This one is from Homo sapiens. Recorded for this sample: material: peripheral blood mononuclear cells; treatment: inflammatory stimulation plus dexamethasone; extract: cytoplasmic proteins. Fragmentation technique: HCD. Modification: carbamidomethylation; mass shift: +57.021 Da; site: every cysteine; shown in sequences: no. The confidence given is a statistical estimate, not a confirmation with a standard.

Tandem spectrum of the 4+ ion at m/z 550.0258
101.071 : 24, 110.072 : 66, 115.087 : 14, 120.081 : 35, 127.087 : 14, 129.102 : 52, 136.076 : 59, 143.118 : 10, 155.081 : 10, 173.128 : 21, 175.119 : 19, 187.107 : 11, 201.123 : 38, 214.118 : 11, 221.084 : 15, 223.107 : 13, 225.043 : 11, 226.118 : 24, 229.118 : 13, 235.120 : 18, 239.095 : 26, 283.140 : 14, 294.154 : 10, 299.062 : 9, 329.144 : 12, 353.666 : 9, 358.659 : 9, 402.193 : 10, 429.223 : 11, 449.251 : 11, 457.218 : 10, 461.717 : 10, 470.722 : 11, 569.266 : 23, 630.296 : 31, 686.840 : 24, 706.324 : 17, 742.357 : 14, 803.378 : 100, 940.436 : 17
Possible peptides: {"GGVDLTGPQLYGVHPHGSYSR": 0.90}
Mods: none
Molecular formula: C97H145N29O30
Mass error: +1.3 ppm
Intensity explained: 71%
Taxon: Homo sapiens
Interpreted peaks: 803.378 y7, 110.072 imm(H), 136.076 imm(Y), 201.123 DL-CO internal, 630.296 y11(2+), 686.840 y12(2+), 226.118 PQ internal, 101.071 imm(Q), 569.266 y5, 175.119 y1, 235.120 HP internal, 706.324 y6, 940.436 y8, 742.357 y13-NH3(2+), 127.087 GP-CO internal, 283.140 GPQ internal, 229.118 DL internal, 329.144 b4, 470.722 y8(2+), 214.118 b3, 461.717 y8-H2O(2+), 457.218 YGVH internal, 155.081 GP internal, 294.154 GVH internal, 402.193 y7(2+), 353.666 y6(2+)